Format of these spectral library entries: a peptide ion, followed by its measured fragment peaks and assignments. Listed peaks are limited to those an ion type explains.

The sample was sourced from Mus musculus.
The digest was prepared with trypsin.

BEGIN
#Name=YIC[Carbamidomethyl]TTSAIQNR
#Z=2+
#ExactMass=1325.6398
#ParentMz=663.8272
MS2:
MZ: 101.071 y: 3.3 id: Imm-Q
MZ: 133.043 y: 27.6 id: Imm-C(cam)
MZ: 136.076 y: 68.1 id: Imm-Y
MZ: 158.092 y: 2.6 id: y1-NH3+
MZ: 175.119 y: 12.5 id: y1+
MZ: 234.090 y: 8.3 id: internal C[Carbamidomethyl]T-CO
MZ: 244.074 y: 4.6 id: internal C[Carbamidomethyl]T-H2O
MZ: 249.159 y: 90.5 id: a2+
MZ: 262.086 y: 8.0 id: internal C[Carbamidomethyl]T
MZ: 272.134 y: 2.8 id: y2-NH3+
MZ: 274.121 y: 3.9 id: internal IC[Carbamidomethyl]
MZ: 277.154 y: 21.5 id: b2+
MZ: 289.161 y: 7.0 id: y2+
MZ: 345.122 y: 5.0 id: internal C[Carbamidomethyl]TT-H2O
MZ: 363.134 y: 2.3 id: internal C[Carbamidomethyl]TT
MZ: 400.193 y: 3.4 id: y3-NH3+
MZ: 417.220 y: 15.9 id: y3+
MZ: 437.185 y: 9.0 id: b3+
MZ: 516.750 y: 4.3 id: y9-H2O++
MZ: 525.754 y: 5.1 id: y9++
MZ: 530.304 y: 16.3 id: y4+
MZ: 584.320 y: 2.4 id: y5-NH3+
MZ: 601.342 y: 17.5 id: y5+
MZ: 654.828 y: 2.3 id: precursor-H2O++
MZ: 655.320 y: 3.2 id: precursor-NH3++
MZ: 688.373 y: 38.9 id: y6+
MZ: 771.411 y: 3.0 id: y7-H2O+
MZ: 789.420 y: 51.6 id: y7+
MZ: 872.463 y: 3.1 id: y8-H2O+
MZ: 890.469 y: 54.2 id: y8+
MZ: 1032.482 y: 4.5 id: y9-H2O+
MZ: 1033.474 y: 4.8 id: y9-NH3+
MZ: 1050.498 y: 100.0 id: y9+
MZ: 1163.586 y: 2.8 id: y10+
END
Confidence: 0.99

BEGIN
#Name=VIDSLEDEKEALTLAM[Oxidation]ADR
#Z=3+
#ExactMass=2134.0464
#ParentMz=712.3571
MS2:
MZ: 173.128 y: 4.5 id: internal SL-CO
MZ: 175.119 y: 21.8 id: y1+
MZ: 185.165 y: 100.0 id: a2+
MZ: 187.143 y: 6.3 id: internal LT-CO
MZ: 201.123 y: 5.7 id: internal SL
MZ: 213.160 y: 30.7 id: b2+
MZ: 215.138 y: 4.6 id: internal LT
MZ: 298.139 y: 12.2 id: internal IDS-H2O
MZ: 316.151 y: 7.9 id: internal IDS
MZ: 328.187 y: 11.0 id: b3+
MZ: 361.183 y: 7.2 id: y3+
MZ: 397.206 y: 5.3 id: b4-H2O+
MZ: 415.219 y: 6.7 id: b4+
MZ: 444.220 y: 7.4 id: y4-CH4SO+
MZ: 445.193 y: 4.8 id: internal DSLE
MZ: 508.218 y: 12.2 id: y4+
MZ: 515.258 y: 20.0 id: b9++
MZ: 579.255 y: 33.7 id: y5+
MZ: 628.338 y: 11.3 id: y6-CH4SO+
MZ: 692.341 y: 19.9 id: y6+
MZ: 729.391 y: 19.2 id: y7-CH4SO+
MZ: 793.386 y: 31.2 id: y7+
MZ: 804.384 y: 6.7 id: y14++
MZ: 842.470 y: 10.0 id: y8-CH4SO+
MZ: 860.921 y: 4.8 id: y15++
MZ: 872.447 y: 6.1 id: y16-CH4SO++
MZ: 895.438 y: 5.8 id: y16-H2O++
MZ: 904.441 y: 10.4 id: y16++
MZ: 906.470 y: 10.9 id: y8+
MZ: 913.515 y: 11.8 id: y9-CH4SO+
MZ: 929.953 y: 25.8 id: y17-CH4SO++
MZ: 952.949 y: 7.2 id: y17-H2O++
MZ: 961.952 y: 29.9 id: y17++
MZ: 977.508 y: 14.6 id: y9+
MZ: 1042.554 y: 11.3 id: y10-CH4SO+
MZ: 1106.548 y: 15.0 id: y10+
MZ: 1229.588 y: 6.8 id: b11+
END
Confidence: 0.99